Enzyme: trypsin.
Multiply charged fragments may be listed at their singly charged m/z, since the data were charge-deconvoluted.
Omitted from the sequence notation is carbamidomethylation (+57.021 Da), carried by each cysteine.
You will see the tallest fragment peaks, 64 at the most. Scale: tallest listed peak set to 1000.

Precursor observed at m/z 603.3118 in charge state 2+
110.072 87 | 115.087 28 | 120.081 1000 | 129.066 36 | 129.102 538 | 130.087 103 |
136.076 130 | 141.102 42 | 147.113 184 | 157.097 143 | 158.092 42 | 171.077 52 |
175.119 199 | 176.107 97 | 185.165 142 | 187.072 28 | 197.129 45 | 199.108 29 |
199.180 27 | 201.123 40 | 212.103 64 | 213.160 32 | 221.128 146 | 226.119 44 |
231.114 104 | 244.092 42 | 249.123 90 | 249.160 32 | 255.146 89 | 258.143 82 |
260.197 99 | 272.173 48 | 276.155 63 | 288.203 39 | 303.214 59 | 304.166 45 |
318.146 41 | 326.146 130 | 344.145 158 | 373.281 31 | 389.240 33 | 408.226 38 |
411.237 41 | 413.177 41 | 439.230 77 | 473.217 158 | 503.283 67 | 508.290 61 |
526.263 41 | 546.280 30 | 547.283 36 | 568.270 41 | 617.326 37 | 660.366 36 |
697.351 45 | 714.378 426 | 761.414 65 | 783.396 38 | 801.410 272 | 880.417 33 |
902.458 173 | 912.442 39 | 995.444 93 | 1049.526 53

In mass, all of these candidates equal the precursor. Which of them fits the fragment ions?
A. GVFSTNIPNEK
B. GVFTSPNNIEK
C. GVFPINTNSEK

GVFTSPNNIEK, labeled B.

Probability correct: 0.99
Fragment annotation: 120.081 = imm. F; 129.102 = a2; 130.087 = y1-NH3; 147.113 = y1; 157.097 = b2; 212.103 = internal PN; 221.128 = internal FT-CO; 231.114 = internal FT-H2O; 249.123 = internal FT; 258.143 = y2-H2O; 276.155 = y2; 304.166 = b3; 326.146 = internal PNN; 389.240 = y3; 413.177 = internal SPNN; 439.230 = internal PNNI; 503.283 = y4; 568.270 = internal PNNIE; 617.326 = y5; 697.351 = y6-NH3; 714.378 = y6; 783.396 = y7-H2O; 801.410 = y7; 902.458 = y8; 1049.526 = y9